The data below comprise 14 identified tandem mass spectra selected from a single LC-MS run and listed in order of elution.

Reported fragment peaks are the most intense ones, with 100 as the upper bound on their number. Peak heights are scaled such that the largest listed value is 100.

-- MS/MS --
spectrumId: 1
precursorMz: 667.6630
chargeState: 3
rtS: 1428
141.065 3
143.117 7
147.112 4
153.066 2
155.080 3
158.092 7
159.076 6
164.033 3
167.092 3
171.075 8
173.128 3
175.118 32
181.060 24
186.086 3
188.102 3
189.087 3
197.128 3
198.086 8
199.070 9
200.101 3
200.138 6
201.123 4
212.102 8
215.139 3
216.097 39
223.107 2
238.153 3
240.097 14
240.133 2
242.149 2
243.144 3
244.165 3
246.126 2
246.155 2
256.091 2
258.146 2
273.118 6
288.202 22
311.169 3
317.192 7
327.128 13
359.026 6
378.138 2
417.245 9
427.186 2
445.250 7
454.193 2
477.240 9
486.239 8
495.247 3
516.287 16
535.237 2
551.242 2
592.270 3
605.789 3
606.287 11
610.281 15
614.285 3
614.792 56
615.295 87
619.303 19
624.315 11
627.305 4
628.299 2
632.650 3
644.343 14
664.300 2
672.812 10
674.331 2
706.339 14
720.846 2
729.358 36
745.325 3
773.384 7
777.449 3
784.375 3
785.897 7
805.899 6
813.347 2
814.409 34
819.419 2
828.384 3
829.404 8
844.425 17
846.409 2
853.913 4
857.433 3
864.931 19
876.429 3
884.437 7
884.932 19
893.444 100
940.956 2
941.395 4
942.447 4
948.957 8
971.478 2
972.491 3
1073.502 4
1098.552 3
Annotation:
175.118 → y1
246.155 → y2
317.192 → y3
445.250 → y4
516.287 → y5
644.343 → y6
773.384 → y7
844.425 → y8
1073.502 → y10
615.295 → y11^2+
672.812 → y12^2+
729.358 → y13^2+
785.897 → y14^2+
814.409 → y15^2+
864.931 → y16^2+
893.444 → y17^2+
216.097 → b2
273.118 → b3
614.792 → b12^2+
158.092 → y1-NH3
664.300 → y12-NH3^2+
720.846 → y13-NH3^2+
805.899 → y15-NH3^2+
884.437 → y17-H2O^2+
884.932 → y17-NH3^2+
948.957 → y18-NH3^2+
198.086 → b2-H2O
199.070 → b2-NH3
256.091 → b3-NH3
605.789 → b12-H2O^2+
606.287 → b12-NH3^2+
188.102 → a2
141.065 → GT-H2O internal
159.076 → GT internal
186.086 → QG internal
200.101 → QA internal
Top hit: SQGTGILDRNDAEQAQAAR 99%
Intensity explained: 65%; From protein: Class II aldolase/adducin N-terminal domain-containing protein (PTTT1_LOCUS17284, A0A8J9S3D9); Species: Phaeodactylum tricornutum

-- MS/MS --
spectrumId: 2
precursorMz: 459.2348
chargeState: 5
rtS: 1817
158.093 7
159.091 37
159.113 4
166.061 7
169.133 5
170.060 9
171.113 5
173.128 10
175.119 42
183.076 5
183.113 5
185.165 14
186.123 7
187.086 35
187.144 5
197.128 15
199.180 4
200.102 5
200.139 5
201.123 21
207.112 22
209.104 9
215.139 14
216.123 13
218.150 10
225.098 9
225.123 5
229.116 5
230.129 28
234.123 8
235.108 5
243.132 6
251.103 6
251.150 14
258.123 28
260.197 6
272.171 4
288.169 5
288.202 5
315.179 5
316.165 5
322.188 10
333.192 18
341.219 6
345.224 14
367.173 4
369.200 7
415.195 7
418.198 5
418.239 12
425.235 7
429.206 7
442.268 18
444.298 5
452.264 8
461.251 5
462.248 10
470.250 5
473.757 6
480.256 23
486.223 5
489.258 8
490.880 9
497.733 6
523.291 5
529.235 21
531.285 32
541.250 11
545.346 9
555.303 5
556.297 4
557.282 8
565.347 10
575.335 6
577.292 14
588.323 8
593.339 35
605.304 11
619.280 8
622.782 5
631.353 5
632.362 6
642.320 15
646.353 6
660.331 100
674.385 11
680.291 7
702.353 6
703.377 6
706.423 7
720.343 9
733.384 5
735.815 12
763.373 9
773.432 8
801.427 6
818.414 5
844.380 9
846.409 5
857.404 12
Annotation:
333.192 → y2
470.250 → y3
557.282 → y4
720.343 → y5
857.404 → y6
429.206 → y6^2+
497.733 → y7^2+
541.250 → y8^2+
622.782 → y9^2+
680.291 → y10^2+
251.150 → b2
322.188 → b3
480.256 → b5
593.339 → b6
706.423 → b7
315.179 → y2-H2O
316.165 → y2-NH3
735.815 → y11-NH3^2+
462.248 → b5-H2O
575.335 → b6-H2O
288.169 → b6-H2O^2+
452.264 → a5
565.347 → a6
341.219 → IVQ internal
367.173 → HATG internal
159.091 → immonium W
Top hit: IHATGLIVQDYSHHYSHWK 90%
Intensity explained: 26%; From protein: Carbamoyl phosphate synthase arginine-specific large chain (PHATRDRAFT_24195, B7GEG8); Species: Phaeodactylum tricornutum

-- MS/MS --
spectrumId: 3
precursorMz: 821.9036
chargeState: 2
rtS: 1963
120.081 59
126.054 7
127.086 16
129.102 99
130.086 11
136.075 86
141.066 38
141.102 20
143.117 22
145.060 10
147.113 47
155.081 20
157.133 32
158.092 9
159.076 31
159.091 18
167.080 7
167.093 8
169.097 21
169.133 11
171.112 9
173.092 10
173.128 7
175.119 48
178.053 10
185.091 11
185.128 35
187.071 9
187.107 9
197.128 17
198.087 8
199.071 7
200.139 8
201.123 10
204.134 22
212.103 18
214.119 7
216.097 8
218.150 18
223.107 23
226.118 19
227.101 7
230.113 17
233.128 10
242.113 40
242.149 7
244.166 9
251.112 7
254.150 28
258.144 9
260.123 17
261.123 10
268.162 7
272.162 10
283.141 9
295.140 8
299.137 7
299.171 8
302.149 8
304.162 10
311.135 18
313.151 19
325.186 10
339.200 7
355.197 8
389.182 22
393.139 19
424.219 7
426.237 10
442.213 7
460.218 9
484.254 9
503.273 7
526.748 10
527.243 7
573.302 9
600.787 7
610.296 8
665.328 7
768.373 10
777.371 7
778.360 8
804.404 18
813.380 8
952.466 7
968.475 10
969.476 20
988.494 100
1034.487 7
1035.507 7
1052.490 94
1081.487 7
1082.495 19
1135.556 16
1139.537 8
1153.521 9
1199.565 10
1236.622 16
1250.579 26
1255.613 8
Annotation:
147.113 → y1
218.150 → y2
1052.490 → y10
526.748 → y10^2+
1199.565 → y11
185.128 → b2
272.162 → b3
129.102 → y1-H2O
130.086 → y1-NH3
200.139 → y2-H2O
201.123 → y2-NH3
804.404 → y8-CH4SO
988.494 → y10-CH4SO
1034.487 → y10-H2O
1135.556 → y11-CH4SO
254.150 → b3-H2O
325.186 → b4-H2O
426.237 → b5-H2O
573.302 → b6-H2O
157.133 → a2
244.166 → a3
813.380 → precursor-NH3^2+
212.103 → ASA-H2O internal
230.113 → ASA internal
242.113 → SAT-H2O internal
260.123 → SAT internal
120.081 → immonium F
Top hit: LASATFPSTTM[Oxidation]ATEAK 90%
Intensity explained: 43%; From protein: tyrosine--tRNA ligase (PHATRDRAFT_45368, B7FXF6); Species: Phaeodactylum tricornutum

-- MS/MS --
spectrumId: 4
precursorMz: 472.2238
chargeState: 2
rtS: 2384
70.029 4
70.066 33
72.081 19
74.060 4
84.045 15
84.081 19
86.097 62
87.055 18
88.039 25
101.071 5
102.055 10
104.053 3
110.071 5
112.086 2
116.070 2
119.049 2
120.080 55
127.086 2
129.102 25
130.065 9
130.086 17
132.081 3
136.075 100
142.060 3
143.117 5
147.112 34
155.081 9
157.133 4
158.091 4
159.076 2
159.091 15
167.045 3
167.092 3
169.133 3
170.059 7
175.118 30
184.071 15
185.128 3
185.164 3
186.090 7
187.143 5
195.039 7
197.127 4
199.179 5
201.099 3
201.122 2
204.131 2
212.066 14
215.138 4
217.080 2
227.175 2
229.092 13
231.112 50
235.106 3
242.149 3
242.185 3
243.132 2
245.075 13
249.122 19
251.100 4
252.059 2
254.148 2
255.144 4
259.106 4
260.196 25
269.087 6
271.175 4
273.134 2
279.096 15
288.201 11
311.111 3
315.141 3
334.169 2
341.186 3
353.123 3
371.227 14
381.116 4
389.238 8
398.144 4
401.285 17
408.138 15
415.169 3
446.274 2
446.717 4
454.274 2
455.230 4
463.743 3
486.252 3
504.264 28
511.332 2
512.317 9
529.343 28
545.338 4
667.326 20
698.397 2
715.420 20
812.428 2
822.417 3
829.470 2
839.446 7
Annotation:
147.112 → y1
260.196 → y2
389.238 → y3
504.264 → y4
667.326 → y5
334.169 → y5^2+
129.102 → y1-H2O
130.086 → y1-NH3
242.185 → y2-H2O
371.227 → y3-H2O
486.252 → y4-H2O
259.106 → b2-H2O
102.055 → a1
249.122 → a2
408.138 → YDE internal
84.045 → immonium E-H2O
84.081 → immonium K-NH3
86.097 → immonium L/I
88.039 → immonium D
120.080 → immonium F
136.075 → immonium Y
Top hit: EFYDELK 99%
Intensity explained: 48%; From protein: RRM domain-containing protein (PTTT1_LOCUS4302, A0A8J9X176); Species: Phaeodactylum tricornutum

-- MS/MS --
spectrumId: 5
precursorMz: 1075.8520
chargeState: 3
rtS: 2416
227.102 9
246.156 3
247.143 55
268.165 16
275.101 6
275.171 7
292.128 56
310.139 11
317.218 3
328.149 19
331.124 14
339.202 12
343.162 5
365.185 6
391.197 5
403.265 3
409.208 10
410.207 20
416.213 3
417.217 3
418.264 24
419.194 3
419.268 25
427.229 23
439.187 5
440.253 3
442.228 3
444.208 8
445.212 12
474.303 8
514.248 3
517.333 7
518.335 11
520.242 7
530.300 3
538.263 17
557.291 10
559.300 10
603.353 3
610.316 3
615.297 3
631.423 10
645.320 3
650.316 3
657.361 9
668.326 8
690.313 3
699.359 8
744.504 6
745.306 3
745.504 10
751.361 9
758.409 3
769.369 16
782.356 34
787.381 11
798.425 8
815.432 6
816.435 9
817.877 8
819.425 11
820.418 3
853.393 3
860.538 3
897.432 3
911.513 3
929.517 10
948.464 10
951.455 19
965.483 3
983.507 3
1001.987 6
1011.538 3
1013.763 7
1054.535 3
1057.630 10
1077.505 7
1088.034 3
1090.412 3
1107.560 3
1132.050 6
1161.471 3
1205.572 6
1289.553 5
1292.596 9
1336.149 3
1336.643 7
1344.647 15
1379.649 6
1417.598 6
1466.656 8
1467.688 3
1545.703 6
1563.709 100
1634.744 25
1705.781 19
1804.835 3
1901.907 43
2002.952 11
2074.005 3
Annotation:
275.171 → y3
403.265 → y4
474.303 → y5
603.353 → y6
819.425 → y8
948.464 → y9
1077.505 → y10
1205.572 → y11
1292.596 → y12
690.313 → y13^2+
1466.656 → y14
1563.709 → y15
782.356 → y15^2+
1634.744 → y16
817.877 → y16^2+
1705.781 → y17
853.393 → y17^2+
1804.835 → y18
1901.907 → y19
951.455 → y19^2+
2002.952 → y20
1001.987 → y20^2+
2074.005 → y21
1088.034 → y22^2+
1344.647 → y27^2+
247.143 → b2
410.207 → b3
538.263 → b4
1545.703 → y15-H2O
1336.149 → y27-NH3^2+
1467.688 → b28-NH3^2+
227.102 → PE internal
268.165 → PVA internal
292.128 → YQ internal
310.139 → PET-H2O internal
328.149 → PET internal
339.202 → PVAA internal
343.162 → APSS internal
391.197 → VYQ internal
514.248 → PETVS internal
615.297 → PETVST internal
1336.643 → y27-NH3^2+ isotope
Top hit: FVYQPETVSTATPVAAPSSSQEESEEAKGAK 99%
Intensity explained: 60%; From protein: Uncharacterized protein (PTTT1_LOCUS9026, A0A8J9S419); Species: Phaeodactylum tricornutum

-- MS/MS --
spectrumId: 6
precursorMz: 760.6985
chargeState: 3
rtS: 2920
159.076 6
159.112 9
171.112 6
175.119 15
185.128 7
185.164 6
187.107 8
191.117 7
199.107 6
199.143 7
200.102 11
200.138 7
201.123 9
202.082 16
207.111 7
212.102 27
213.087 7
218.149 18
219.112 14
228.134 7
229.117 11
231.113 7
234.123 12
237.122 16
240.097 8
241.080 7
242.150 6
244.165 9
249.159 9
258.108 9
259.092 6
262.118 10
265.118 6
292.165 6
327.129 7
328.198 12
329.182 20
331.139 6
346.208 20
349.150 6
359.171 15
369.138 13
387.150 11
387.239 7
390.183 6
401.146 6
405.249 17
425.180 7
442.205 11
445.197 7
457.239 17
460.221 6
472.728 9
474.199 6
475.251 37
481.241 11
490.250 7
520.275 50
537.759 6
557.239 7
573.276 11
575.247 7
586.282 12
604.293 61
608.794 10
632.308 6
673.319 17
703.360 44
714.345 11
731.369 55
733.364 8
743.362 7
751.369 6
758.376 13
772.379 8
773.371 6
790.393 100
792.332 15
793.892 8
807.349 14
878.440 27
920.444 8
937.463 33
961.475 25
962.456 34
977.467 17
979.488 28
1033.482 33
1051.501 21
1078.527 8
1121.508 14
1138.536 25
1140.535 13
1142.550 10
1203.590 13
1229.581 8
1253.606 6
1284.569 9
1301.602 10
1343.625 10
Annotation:
218.149 → y2
346.208 → y3
475.251 → y4
604.293 → y5
703.360 → y6
790.393 → y7
937.463 → y8
1051.501 → y9
1138.536 → y10
1301.602 → y11
292.165 → b2
405.249 → b3
520.275 → b4
731.369 → b6
878.440 → b7
979.488 → b8
490.250 → b8^2+
1142.550 → b9
1229.581 → b10
1343.625 → b11
200.138 → y2-H2O
201.123 → y2-NH3
328.198 → y3-H2O
329.182 → y3-NH3
457.239 → y4-H2O
586.282 → y5-H2O
772.379 → y7-H2O
773.371 → y7-NH3
1121.508 → y10-NH3
1284.569 → y11-NH3
387.239 → b3-H2O
714.345 → b6-NH3
961.475 → b8-H2O
962.456 → b8-NH3
481.241 → b8-H2O^2+
159.112 → SV-CO internal
187.107 → SV internal
200.102 → QA internal
202.082 → SN internal
212.102 → PN internal
213.087 → DP internal
229.117 → ID internal
234.123 → NF-CO internal
237.122 → TY-CO internal
240.097 → EQ-H2O internal
241.080 → EE-H2O internal
258.108 → EQ internal
259.092 → EE internal
262.118 → NF internal
265.118 → TY internal
327.129 → DPN internal
331.139 → SNF-H2O internal
349.150 → SNF internal
359.171 → PNF internal
369.138 → EEQ-H2O internal
387.150 → EEQ internal
460.221 → PNFT internal
474.199 → DPNF internal
Top hit: KYIDPNFTYSNFSVEEQAK 99%
Intensity explained: 72%; From protein: RmlD-like substrate binding domain-containing protein (PHATRDRAFT_23281, B7GAV2); Species: Phaeodactylum tricornutum

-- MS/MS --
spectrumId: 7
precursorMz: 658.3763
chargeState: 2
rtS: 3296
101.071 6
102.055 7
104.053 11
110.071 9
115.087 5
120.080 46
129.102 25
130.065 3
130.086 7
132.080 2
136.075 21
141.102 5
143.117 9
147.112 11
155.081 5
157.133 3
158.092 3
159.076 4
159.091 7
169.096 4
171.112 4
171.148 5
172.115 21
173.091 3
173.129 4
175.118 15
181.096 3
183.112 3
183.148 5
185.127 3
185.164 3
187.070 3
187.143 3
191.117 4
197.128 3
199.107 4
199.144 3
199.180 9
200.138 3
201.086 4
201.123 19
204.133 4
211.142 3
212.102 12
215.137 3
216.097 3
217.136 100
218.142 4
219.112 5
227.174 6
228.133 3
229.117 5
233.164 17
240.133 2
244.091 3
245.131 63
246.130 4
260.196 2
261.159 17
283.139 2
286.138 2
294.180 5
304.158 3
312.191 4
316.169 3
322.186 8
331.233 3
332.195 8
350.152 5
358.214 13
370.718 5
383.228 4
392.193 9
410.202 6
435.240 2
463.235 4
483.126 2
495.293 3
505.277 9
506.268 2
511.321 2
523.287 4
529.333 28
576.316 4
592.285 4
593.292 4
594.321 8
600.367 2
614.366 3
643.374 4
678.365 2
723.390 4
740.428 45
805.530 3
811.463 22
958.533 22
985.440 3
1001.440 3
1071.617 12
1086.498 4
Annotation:
147.112 → y1
331.233 → y3
529.333 → y5
643.374 → y6
740.428 → y7
370.718 → y7^2+
811.463 → y8
958.533 → y9
1071.617 → y10
245.131 → b2
358.214 → b3
505.277 → b4
576.316 → b5
129.102 → y1-H2O
130.086 → y1-NH3
200.138 → y2-H2O
201.123 → y2-NH3
511.321 → y5-H2O
217.136 → a2
141.102 → AP-CO internal
157.133 → IA-CO internal
169.096 → AP internal
171.112 → PT-CO internal
181.096 → PT-H2O internal
185.127 → IA internal
187.143 → TI-CO internal
191.117 → FA-CO internal
197.128 → TI-H2O internal
199.107 → PT internal
199.180 → II-CO internal
212.102 → PN internal
215.137 → TI internal
219.112 → FA internal
227.174 → II internal
233.164 → IF-CO internal
261.159 → IF internal
283.139 → APN internal
294.180 → PTI-H2O internal
312.191 → PTI internal
332.195 → IFA internal
383.228 → PTIA internal
410.202 → PNPT internal
523.287 → PNPTI internal
594.321 → PNPTIA internal
104.053 → immonium M
120.080 → immonium F
Top hit: MIIFAPNPTIAK 99%
Intensity explained: 70%; From protein: 60S ribosomal protein L18a (PTTT1_LOCUS14136, A0A8J9T2G5); Species: Phaeodactylum tricornutum

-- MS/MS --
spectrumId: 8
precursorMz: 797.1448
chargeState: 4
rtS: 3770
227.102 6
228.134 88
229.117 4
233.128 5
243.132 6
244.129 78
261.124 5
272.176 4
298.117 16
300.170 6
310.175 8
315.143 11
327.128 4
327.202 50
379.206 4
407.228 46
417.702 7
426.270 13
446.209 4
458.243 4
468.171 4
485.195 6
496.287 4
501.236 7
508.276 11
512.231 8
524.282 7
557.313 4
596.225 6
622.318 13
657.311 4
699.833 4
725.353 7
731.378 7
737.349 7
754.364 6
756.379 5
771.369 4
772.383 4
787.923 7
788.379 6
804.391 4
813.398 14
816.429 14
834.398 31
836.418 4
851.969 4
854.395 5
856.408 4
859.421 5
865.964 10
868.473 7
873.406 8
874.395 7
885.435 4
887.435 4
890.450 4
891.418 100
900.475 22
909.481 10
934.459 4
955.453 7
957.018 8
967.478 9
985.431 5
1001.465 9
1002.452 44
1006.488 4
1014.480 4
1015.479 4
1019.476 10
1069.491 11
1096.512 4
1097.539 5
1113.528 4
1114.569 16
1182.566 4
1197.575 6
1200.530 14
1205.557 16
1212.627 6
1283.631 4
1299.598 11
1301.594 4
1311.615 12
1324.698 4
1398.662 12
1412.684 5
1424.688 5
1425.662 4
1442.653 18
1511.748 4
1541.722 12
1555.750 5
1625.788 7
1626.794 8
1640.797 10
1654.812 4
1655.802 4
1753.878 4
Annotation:
310.175 → y2
407.228 → y3
508.276 → y4
622.318 → y5
737.349 → y6
834.398 → y7
417.702 → y7^2+
891.418 → y8
446.209 → y8^2+
1019.476 → y9
1205.557 → y10
228.134 → b2
327.202 → b3
426.270 → b4
557.313 → b5
1114.569 → b10
1324.698 → b12
1625.788 → b15
813.398 → b15^2+
934.459 → b17^2+
873.406 → y8-H2O
874.395 → y8-NH3
1001.465 → y9-H2O
1002.452 → y9-NH3
501.236 → y9-H2O^2+
1097.539 → b10-NH3
804.391 → b15-H2O^2+
229.117 → LD internal
233.128 → PY-CO internal
243.132 → IE internal
261.124 → PY internal
272.176 → LW-CO internal
300.170 → LW internal
315.143 → WQ internal
327.128 → PDN internal
458.243 → QVVM internal
512.231 → PLDAD internal
1626.794 → b15 isotope
Top hit: VQVVMNTEGRPLDADIELWQGPDNTPYK 99%
Intensity explained: 56%; From protein: Uncharacterized protein (PTTT1_LOCUS37588, A0A8J9X4X0); Species: Phaeodactylum tricornutum

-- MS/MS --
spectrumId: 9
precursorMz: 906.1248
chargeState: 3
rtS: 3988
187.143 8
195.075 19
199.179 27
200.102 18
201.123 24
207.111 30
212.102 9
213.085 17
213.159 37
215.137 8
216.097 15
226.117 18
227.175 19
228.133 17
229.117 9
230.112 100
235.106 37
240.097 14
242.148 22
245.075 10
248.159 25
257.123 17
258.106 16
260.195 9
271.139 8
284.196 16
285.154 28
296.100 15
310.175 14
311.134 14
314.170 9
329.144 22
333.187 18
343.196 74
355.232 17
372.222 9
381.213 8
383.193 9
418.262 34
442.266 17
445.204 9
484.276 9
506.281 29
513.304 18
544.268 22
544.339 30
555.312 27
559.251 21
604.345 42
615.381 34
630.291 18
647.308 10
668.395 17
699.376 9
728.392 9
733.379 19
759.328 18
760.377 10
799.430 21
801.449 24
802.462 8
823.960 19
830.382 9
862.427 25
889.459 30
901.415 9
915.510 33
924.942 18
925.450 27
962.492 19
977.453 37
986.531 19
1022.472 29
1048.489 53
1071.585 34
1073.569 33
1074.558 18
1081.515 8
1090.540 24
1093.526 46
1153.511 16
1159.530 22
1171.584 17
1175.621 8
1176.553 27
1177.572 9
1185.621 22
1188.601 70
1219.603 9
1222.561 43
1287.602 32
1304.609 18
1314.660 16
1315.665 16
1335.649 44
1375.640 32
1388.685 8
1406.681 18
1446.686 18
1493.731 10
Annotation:
260.195 → y2
187.143 → y3^2+
544.339 → y5
615.381 → y6
801.449 → y7
915.510 → y8
986.531 → y9
1073.569 → y10
1188.601 → y11
1081.515 → y20^2+
227.175 → b2
355.232 → b3
484.276 → b4
555.312 → b5
668.395 → b6
1171.584 → y11-NH3
199.179 → a2
Top hit: LLQEALNSNDETTVDSANWAGNLIK 90%
Intensity explained: 18%; From protein: Importin subunit beta-1/Transportin-1-like TPR repeats domain-containing protein (PTTT1_LOCUS23740, A0A8J9SWF3); Species: Phaeodactylum tricornutum

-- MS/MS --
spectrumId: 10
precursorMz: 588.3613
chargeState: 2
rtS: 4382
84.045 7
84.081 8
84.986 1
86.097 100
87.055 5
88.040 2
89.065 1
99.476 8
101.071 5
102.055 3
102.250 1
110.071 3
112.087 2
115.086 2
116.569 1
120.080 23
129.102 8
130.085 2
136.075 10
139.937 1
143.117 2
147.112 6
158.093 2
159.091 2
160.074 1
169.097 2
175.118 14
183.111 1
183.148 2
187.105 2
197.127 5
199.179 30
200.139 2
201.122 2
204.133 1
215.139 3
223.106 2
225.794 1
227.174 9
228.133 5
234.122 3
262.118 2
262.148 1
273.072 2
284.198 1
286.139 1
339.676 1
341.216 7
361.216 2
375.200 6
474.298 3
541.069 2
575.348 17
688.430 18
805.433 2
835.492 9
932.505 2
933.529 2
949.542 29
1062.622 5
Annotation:
175.118 → y1
262.148 → y2
361.216 → y3
474.298 → y4
575.348 → y5
688.430 → y6
835.492 → y7
949.542 → y8
1062.622 → y9
227.174 → b2
341.216 → b3
158.093 → y1-NH3
932.505 → y8-NH3
199.179 → a2
169.097 → VS-H2O internal
187.105 → VS internal
197.127 → LT-H2O internal
200.139 → LN-CO internal
215.139 → LT internal
228.133 → LN internal
234.122 → NF-CO internal
262.118 → NF internal
375.200 → LNF internal
86.097 → immonium L/I
87.055 → immonium N
112.087 → immonium R-NH3
120.080 → immonium F
Top hit: ILNFLTLVSR 99%
Intensity explained: 76%; From protein: Elongator complex protein 5 (PTTT1_LOCUS51231, A0A8J9SX46); Species: Phaeodactylum tricornutum

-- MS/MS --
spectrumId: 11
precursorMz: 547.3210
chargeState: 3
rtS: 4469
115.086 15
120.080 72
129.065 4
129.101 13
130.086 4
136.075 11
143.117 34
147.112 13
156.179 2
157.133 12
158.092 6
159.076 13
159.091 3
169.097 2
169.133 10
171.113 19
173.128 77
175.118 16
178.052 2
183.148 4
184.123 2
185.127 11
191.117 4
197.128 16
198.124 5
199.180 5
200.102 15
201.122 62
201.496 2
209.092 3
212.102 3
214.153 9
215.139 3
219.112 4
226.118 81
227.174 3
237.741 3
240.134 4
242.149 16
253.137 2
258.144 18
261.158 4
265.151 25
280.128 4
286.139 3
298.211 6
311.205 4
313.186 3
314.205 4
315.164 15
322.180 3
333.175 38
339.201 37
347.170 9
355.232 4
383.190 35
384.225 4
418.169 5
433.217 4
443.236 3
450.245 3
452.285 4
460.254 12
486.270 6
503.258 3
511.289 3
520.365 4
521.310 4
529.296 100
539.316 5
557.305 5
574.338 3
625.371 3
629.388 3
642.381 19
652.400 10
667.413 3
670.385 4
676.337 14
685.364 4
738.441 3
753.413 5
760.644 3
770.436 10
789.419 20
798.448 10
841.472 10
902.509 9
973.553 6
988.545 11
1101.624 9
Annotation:
175.118 → y1
450.245 → y3
676.337 → y5
789.419 → y6
902.509 → y7
973.553 → y8
171.113 → b2
242.149 → b3
355.232 → b4
667.413 → b7
738.441 → b8
158.092 → y1-NH3
433.217 → y3-NH3
143.117 → a2
214.153 → a3
298.211 → ALL internal
313.186 → LAQ internal
384.225 → LAQA internal
120.080 → immonium F
Top hit: AVALLAQALLEPQFR 99%
Intensity explained: 22%; From protein: Mitochondrial processing peptidase (PTTT1_LOCUS19723, A0A8J9X1Y6); Species: Phaeodactylum tricornutum

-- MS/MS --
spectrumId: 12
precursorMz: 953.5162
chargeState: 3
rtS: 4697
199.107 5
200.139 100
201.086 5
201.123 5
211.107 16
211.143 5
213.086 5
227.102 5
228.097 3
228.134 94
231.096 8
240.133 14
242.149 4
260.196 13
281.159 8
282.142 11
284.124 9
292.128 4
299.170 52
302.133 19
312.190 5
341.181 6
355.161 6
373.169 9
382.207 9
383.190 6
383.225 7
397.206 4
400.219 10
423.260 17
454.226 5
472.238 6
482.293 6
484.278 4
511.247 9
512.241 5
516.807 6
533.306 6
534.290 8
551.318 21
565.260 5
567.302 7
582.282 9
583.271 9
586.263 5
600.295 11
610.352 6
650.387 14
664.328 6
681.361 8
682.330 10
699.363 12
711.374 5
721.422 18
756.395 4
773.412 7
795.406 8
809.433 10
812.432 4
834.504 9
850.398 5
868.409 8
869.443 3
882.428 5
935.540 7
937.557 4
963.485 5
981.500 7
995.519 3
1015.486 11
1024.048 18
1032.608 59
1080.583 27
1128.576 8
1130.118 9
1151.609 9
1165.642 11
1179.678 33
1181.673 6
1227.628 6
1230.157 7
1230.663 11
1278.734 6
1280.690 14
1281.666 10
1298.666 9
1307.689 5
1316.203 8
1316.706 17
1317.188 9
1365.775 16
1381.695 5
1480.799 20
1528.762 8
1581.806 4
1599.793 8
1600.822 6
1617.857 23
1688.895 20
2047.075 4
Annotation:
260.196 → y2
423.260 → y3
551.318 → y4
650.387 → y5
721.422 → y6
834.504 → y7
1032.608 → y9
516.807 → y9^2+
1179.678 → y10
1278.734 → y11
1365.775 → y12
1480.799 → y13
1617.857 → y14
809.433 → y14^2+
1688.895 → y15
2047.075 → y19
1024.048 → y19^2+
1080.583 → y20^2+
1130.118 → y21^2+
1165.642 → y22^2+
1230.157 → y23^2+
1280.690 → y24^2+
1316.203 → y25^2+
228.134 → b2
299.170 → b3
400.219 → b4
600.295 → b6
699.363 → b7
533.306 → y4-H2O
534.290 → y4-NH3
1600.822 → y14-NH3
1307.689 → y25-NH3^2+
211.107 → b2-NH3
281.159 → b3-H2O
282.142 → b3-NH3
382.207 → b4-H2O
383.190 → b4-NH3
511.247 → b5-H2O
582.282 → b6-H2O
583.271 → b6-NH3
681.361 → b7-H2O
682.330 → b7-NH3
200.139 → a2
199.107 → PT internal
201.086 → EA internal
213.086 → TE-H2O internal
231.096 → TE internal
284.124 → ATE-H2O internal
292.128 → QY internal
302.133 → ATE internal
312.190 → PTL internal
373.169 → ATEA internal
383.225 → PTLA internal
482.293 → PTLAV internal
610.352 → PTLAVQ internal
1230.663 → y23^2+ isotope
1316.706 → y25^2+ isotope
Top hit: NLATEAVLGSTIAHDSVFPTLAVQYLK 99%
Intensity explained: 77%; From protein: Uncharacterized protein (PHATR_43801, B5Y4C7); Species: Phaeodactylum tricornutum

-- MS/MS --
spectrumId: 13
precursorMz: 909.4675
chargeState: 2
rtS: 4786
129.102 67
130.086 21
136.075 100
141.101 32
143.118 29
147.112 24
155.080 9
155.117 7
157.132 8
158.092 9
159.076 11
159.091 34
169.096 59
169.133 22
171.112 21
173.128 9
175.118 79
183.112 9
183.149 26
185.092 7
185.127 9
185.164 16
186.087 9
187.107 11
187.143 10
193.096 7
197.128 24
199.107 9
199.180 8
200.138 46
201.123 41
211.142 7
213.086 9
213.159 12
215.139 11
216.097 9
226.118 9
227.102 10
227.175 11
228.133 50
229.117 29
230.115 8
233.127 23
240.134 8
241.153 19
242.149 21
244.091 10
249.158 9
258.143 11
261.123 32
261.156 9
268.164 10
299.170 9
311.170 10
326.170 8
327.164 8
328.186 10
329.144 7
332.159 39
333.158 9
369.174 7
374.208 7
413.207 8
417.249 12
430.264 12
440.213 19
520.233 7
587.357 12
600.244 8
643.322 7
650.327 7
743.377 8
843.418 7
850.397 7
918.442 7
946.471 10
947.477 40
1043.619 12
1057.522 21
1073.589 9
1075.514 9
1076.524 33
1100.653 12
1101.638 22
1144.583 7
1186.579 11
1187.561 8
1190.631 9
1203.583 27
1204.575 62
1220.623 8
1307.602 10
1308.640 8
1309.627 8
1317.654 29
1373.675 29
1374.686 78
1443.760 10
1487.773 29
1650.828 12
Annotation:
175.118 → y1
643.322 → y5
946.471 → y8
1075.514 → y9
1203.583 → y10
1373.675 → y12
169.096 → b2
332.159 → b3
1076.524 → b10
158.092 → y1-NH3
650.327 → y11-NH3^2+
141.101 → a2
299.170 → GIQ internal
374.208 → PYL internal
136.075 → immonium Y
Top hit: APYLGIQEGFVSSFFR 99%
Intensity explained: 25%; From protein: Uncharacterized protein (PTTT1_LOCUS31259, A0A8J9SQ49); Species: Phaeodactylum tricornutum

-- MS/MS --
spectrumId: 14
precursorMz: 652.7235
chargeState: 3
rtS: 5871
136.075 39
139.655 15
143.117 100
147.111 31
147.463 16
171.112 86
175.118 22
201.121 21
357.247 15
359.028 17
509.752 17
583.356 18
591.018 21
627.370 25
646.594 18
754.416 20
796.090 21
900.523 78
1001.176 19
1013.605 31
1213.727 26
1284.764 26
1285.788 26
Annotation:
147.111 → y1
583.356 → y5
900.523 → y8
1013.605 → y9
1213.727 → y11
1284.764 → y12
171.112 → b2
143.117 → a2
201.121 → IS internal
Top hit: VAISTSIASLLGFLSHIVK 90%
Intensity explained: 59%; From protein: Coatomer subunit beta (COPbeta, B7FZV8); Species: Phaeodactylum tricornutum

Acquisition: Sample from Phaeodactylum tricornutum. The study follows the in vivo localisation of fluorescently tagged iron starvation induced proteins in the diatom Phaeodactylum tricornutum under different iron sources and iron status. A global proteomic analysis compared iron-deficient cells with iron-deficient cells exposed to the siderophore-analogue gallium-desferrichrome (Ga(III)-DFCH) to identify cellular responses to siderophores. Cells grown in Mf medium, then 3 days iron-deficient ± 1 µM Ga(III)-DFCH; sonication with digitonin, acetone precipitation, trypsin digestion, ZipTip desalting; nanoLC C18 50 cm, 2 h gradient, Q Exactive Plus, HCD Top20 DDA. Sample details: material: cells. Cleavage enzyme: trypsin. Spectra were acquired on Q Exactive Plus.